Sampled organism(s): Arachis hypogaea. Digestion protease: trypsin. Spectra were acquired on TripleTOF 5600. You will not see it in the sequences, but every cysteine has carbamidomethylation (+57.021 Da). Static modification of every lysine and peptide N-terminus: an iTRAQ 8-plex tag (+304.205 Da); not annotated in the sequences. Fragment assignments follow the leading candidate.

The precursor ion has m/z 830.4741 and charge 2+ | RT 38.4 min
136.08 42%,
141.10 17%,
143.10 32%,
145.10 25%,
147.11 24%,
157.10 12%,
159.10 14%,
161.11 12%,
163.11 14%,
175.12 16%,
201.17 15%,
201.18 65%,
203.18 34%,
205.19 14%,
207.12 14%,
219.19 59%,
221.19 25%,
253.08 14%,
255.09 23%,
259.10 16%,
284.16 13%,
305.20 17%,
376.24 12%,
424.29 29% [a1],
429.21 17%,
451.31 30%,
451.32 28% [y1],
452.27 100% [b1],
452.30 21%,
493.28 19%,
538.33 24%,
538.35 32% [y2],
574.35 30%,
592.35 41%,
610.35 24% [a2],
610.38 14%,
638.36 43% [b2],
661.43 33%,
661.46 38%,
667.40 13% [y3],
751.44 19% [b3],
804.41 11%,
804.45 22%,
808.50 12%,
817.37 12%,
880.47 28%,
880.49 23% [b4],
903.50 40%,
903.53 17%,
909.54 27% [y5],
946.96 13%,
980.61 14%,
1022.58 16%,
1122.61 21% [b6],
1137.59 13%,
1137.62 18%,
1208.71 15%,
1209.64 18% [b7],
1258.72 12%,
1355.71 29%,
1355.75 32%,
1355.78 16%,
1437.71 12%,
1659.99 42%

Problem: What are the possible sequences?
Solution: FWIEIESK
Assignment confidence: near certain

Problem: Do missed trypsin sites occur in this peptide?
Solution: Zero missed sites.